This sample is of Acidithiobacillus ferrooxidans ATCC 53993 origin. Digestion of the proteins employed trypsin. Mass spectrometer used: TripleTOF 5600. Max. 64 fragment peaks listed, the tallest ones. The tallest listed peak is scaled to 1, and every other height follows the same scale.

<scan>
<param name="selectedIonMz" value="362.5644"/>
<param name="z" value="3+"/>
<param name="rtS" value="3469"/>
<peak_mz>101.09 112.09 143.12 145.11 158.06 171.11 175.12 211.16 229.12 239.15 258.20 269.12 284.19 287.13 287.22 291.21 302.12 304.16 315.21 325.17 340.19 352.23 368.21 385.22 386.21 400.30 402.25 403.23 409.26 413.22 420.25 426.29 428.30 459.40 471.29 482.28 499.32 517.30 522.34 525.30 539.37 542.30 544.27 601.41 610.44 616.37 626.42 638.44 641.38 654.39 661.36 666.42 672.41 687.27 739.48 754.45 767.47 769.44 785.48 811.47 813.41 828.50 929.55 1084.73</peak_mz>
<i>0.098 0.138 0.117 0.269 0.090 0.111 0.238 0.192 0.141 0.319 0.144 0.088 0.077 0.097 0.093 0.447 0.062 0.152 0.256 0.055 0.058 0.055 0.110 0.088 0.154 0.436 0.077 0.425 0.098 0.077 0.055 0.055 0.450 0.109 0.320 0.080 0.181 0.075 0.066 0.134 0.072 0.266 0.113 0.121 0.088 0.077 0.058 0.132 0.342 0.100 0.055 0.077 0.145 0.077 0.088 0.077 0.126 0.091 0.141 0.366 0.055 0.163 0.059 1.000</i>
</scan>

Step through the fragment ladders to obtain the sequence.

The neutral mass is 1084.671 Da for the 3+ precursor at m/z 362.5644.

y ladder from the C-terminus, baseline water + proton = 19.018:
y1 175.12: +156.10 = R
y2 304.16: +129.04 = E
y3 403.23: +99.07 = V
y 828.50: +425.27 = a stretch that the mass alone does not identify
From the last y ion up to MH+: 257.18 = L/I with the terminal +144.10

b series, read from the N-terminus, starting from a proton (1.007):
b1 258.20: +257.19 = L/I with the terminal +144.10
b2 315.21: +57.01 = G
b3 428.30: +113.09 = L/I

Given the precursor mass, the b ion at 428.30 and the y ion at 403.23 break bonds that are 255.16 apart: a mass that would fit R + V

The steps fix [iTRAQ4plex]-LGL[255.16 Da]VER, where a mass stands for residues that they leave open. Mass does not tell L from I, so L stands for either.

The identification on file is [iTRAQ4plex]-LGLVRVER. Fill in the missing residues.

Gap 255.16 -> VR (255.170)
Whole peptide: calculated 1084.684 Da, measured 1084.671.

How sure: secure, 99%
Fragment assignments: {"175.12": "y1+", "258.20": "b1+", "287.22": "a2+", "304.16": "y2+", "315.21": "b2+", "385.22": "y3-H2O+", "386.21": "y3-NH3+", "400.30": "a3+", "403.23": "y3+", "428.30": "b3+", "542.30": "y4-NH3+", "641.38": "y5-NH3+", "754.45": "y6-NH3+", "811.47": "y7-NH3+", "828.50": "y7+"}